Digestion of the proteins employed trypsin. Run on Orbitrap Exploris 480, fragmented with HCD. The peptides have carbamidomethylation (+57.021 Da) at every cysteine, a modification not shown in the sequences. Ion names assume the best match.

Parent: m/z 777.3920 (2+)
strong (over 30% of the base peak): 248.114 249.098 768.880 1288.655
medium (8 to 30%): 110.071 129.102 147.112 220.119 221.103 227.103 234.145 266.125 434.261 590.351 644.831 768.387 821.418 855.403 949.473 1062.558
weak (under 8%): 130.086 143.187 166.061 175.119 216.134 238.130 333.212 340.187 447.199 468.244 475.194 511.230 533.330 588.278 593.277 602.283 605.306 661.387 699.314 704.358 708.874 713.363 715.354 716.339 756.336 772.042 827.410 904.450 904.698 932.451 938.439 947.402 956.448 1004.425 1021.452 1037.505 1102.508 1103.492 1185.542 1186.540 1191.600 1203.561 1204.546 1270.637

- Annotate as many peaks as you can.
  147.112 = y1 +K, 234.145 = y2 +S, 333.212 = y3 +V, 434.261 = y4 +T, 533.330 = y5 +V, 590.351 = y6 +G, 661.387 = y7 +A, 821.418 = y8 +C, 949.473 = y9 +Q, 1062.558 = y10 +L, 1191.600 = y11 +E, 1288.655 = y12 +P, 644.831 = y12^2+, 713.363 = y13^2+ +H, 266.125 = b2 +QH, 605.306 = b5 +PEL, 447.199 = b7^2+ +QC, 1021.452 = b9 +AG, 511.230 = b9^2+, 129.102 = y1-H2O, 130.086 = y1-NH3, 216.134 = y2-H2O, 932.451 = y9-NH3, 1270.637 = y12-H2O, 704.358 = y13-H2O^2+, 248.114 = b2-H2O, 249.098 = b2-NH3, 475.194 = b4-NH3, 588.278 = b5-NH3, 715.354 = b6-H2O, 716.339 = b6-NH3, 947.402 = b8-NH3, 1004.425 = b9-NH3, 1102.508 = b10-H2O, 1103.492 = b10-NH3, 1203.561 = b11-H2O, 1204.546 = b11-NH3, 602.283 = b11-H2O^2+, 238.130 = a2, 768.387 = precursor-H2O^2+, 768.880 = precursor-NH3^2+, 227.103 = internal PE, 340.187 = internal PEL, 468.244 = internal PELQ, 699.314 = internal PELQCA, 110.071 = Imm-H

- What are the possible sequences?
  QHPELQCAGVTVSK (almost certain)